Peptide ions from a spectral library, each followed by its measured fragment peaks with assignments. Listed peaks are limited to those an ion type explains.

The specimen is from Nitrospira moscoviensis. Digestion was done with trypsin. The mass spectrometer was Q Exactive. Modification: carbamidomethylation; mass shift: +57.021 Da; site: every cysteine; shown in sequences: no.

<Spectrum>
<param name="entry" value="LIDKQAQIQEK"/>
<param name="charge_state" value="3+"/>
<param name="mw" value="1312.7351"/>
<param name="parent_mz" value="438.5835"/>
<mz>101.071 129.102 130.086 147.112 199.180 258.144 276.153 386.200 387.187 404.208 486.775 517.296 544.290 592.318 716.394 827.422 844.450</mz>
<intensity>21 100 13 25 61 12 11 10 14 10 11 14 9 49 21 15 14</intensity>
<assignment>"Q immonium" "y1-H2O" "y1-NH3" "y1" "a2" "y2-H2O" "y2" "y3-H2O" "y3-NH3" "y3" "y8^2" "y4" "y9^2" "y10-NH3^2" "y6" "y7-NH3" "y7"</assignment>
</Spectrum>
Assignment confidence: confident, 99%